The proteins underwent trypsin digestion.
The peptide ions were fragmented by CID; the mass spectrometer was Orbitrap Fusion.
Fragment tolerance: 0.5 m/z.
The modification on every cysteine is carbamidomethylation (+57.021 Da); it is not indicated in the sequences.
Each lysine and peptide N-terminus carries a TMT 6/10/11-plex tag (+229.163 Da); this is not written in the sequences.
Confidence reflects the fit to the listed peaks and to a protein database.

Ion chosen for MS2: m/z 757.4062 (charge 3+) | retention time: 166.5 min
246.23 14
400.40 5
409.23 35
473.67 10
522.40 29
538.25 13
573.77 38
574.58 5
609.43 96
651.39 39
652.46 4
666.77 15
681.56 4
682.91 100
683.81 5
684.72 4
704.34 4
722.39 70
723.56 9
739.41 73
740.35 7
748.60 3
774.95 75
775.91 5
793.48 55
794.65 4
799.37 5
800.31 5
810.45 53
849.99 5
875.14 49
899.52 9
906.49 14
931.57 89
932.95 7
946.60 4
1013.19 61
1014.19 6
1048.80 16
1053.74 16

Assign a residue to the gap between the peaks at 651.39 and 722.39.
gap=71.00; residue=alanine (A); residue mass=71.04

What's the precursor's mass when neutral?
First m/z − 1.00728, then × 3: 2269.197 Da.

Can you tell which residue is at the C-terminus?
Arginine (R).

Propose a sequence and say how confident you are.
APATSAAFEAAFLAAEIYAR
Chance of being right: 99%
Could also be: -

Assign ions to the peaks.
b12^2 682.91
b11^2 609.43
b17^2 931.57
b14^2 774.95
b13^2 739.41
y6 722.39
b18^2 1013.19
y7 793.48
b15^2 810.45
b16^2 875.14
y5 651.39
b10^2 573.77
y3 409.23
y4 522.40
b19^2 1048.80
y9 1053.74
y2 246.23
y8 906.49
b9^2 538.25
y6 isotope 723.56
b7 799.37
y6-18 704.34
y7 isotope 794.65
y5 isotope 652.46
b8 946.60

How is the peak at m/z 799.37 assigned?
It is b7 at m/z 799.37: the first 7 residues (APATSAA), charge 1+.

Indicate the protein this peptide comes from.
Uncharacterized protein (PAPYR_12262, A0ABQ8U5T9), residues 91 to 110.

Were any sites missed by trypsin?
Missed cleavages: none.